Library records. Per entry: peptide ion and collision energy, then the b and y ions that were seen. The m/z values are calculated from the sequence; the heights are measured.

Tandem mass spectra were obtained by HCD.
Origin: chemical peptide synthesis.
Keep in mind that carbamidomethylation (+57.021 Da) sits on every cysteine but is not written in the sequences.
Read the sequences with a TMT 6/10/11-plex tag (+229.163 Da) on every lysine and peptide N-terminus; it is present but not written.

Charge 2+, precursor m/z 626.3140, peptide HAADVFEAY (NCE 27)
182.081|250 "y1+"
253.118|190 "y2+"
312.669|310 "b4++"
362.203|610 "b5++"
367.229|40 "b1+"
382.161|20 "y3+"
435.737|300 "b6++"
438.266|50 "b2+"
500.258|730 "b7++"
509.303|70 "b3+"
535.777|110 "b8++"
624.330|550 "b4+"
723.399|1000 "b5+"
870.467|430 "b6+"
999.510|350 "b7+"
1070.547|100 "b8+"

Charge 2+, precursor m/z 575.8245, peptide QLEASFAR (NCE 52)
175.119|970 "y1+"
246.156|140 "y2+"
358.229|1000 "b1+"
393.224|60 "y3+"
471.313|390 "b2+"
480.257|40 "y4+"
551.294|110 "y5+"
600.355|540 "b3+"
671.393|200 "b4+"
680.336|20 "y6+"
758.425|40 "b5+"
793.420|10 "y7+"

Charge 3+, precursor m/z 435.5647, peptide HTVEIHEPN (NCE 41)
133.061|130 "y1+"
184.118|140 "b1++"
230.114|370 "y2+"
234.642|90 "b2++"
284.176|30 "b3++"
348.698|130 "b4++"
367.229|530 "b1+"
468.277|320 "b2+"
567.345|230 "b3+"
696.388|1000 "b4+"
809.472|190 "b5+"

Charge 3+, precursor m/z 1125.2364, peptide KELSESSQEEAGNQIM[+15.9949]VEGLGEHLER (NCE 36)
175.119|250 "y1+"
304.162|120 "y2+"
358.739|70 "b2++"
415.281|50 "b3++"
417.246|150 "y3+"
458.797|40 "b4++"
523.318|150 "b5++"
554.305|360 "y4+"
566.834|160 "b6++"
587.428|70 "b1+"
610.350|140 "b7++"
674.380|440 "b8++"
683.347|90 "y5+"
716.471|120 "b2+"
738.901|670 "b9++"
740.369|430 "y6+"
803.422|1000 "b10++"
829.555|100 "b3+"
838.941|590 "b11++"
853.453|140 "y7+"
867.452|300 "b12++"
910.474|880 "y8+"
916.587|50 "b4+"
924.473|610 "b13++"
988.502|670 "b14++"
1039.517|610 "y9+"
1045.044|240 "b15++"
1045.629|210 "b5+"
1118.562|110 "b16++"
1132.661|140 "b6+"
1138.585|460 "y10+"
1219.693|120 "b7+"
1285.620|290 "y11+"
1347.752|150 "b8+"
1398.705|110 "y12+"
1476.795|160 "b9+"
1605.837|120 "b10+"
1676.874|100 "b11+"
1697.828|40 "y15+"
1733.896|50 "b12+"
1847.939|50 "b13+"

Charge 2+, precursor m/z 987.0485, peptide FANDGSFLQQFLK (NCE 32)
376.276|660 "y1+"
377.239|310 "b1+"
448.276|240 "b2+"
489.360|290 "y2+"
562.319|150 "b3+"
636.428|300 "y3+"
677.346|1000 "b4+"
734.367|80 "b5+"
764.487|240 "y4+"
821.399|160 "b6+"
892.545|220 "y5+"
968.468|230 "b7+"
1005.629|140 "y6+"
1081.552|220 "b8+"
1152.698|90 "y7+"
1209.610|170 "b9+"
1239.730|40 "y8+"
1296.751|470 "y9+"
1337.669|130 "b10+"
1411.778|60 "y10+"
1484.737|100 "b11+"
1525.821|90 "y11+"
1596.858|110 "y12+"
1597.821|190 "b12+"

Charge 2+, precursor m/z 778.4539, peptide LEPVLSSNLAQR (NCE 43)
175.119|670 "y1+"
303.178|120 "y2+"
343.254|1000 "b1+"
374.215|180 "y3+"
472.297|1000 "b2+"
487.299|130 "y4+"
569.350|200 "b3+"
601.342|70 "y5+"
668.418|530 "b4+"
688.374|90 "y6+"
775.406|130 "y7+"
781.502|210 "b5+"
868.534|80 "b6+"
888.490|130 "y8+"
955.566|40 "b7+"
987.558|50 "y9+"
1069.609|120 "b8+"
1084.611|610 "y10+"
1182.693|20 "b9+"
1213.654|140 "y11+"

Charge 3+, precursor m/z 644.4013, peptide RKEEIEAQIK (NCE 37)
372.268|40 "b2++"
376.276|1000 "y1+"
386.271|250 "b1+"
436.790|330 "b3++"
489.360|430 "y2+"
501.311|630 "b4++"
557.853|120 "b5++"
617.418|150 "y3+"
622.374|680 "b6++"